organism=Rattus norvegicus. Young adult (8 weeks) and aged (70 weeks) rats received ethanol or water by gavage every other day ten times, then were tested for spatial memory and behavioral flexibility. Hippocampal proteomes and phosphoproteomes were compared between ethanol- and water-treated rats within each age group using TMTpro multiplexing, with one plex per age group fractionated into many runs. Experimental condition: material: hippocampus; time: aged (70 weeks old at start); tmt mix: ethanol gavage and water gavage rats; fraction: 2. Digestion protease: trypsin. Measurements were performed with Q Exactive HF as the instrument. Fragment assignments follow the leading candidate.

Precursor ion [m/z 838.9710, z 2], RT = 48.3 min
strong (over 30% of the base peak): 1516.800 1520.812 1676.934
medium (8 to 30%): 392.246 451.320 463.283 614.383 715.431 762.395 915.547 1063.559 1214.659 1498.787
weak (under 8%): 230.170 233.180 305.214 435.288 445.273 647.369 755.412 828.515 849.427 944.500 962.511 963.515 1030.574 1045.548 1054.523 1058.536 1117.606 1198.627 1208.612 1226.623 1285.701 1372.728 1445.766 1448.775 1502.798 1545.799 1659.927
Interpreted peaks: y1 451.32 | y2 614.38 | y3 715.43 | y4 828.52 | y5 915.55 | y6 1030.57 | y7 1117.61 | y8 1214.66 | y9 1285.70 | b1 392.25 | b2 463.28 | b4 647.37 | b5 762.40 | b6 849.43 | b7 962.51 | b8 1063.56 | b9 1226.62 | b2-H2O 445.27 | b7-H2O 944.50 | b8-H2O 1045.55 | b9-H2O 1208.61 | a2 435.29 | a9 1198.63 | precursor 1676.93 | intact tag 305.21 | b7 isotope 963.52
Shortlist:
  [+304.2071]-SAPSDSLTYK[+304.2071] (near certain)
PTMs: a TMTpro tag on the N-terminus and a TMTpro tag on K10; Error: -0.2 ppm; Matched intensity: 66%; Cleavages seen: 9 of 9; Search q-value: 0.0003; Observed mass: 1675.927 Da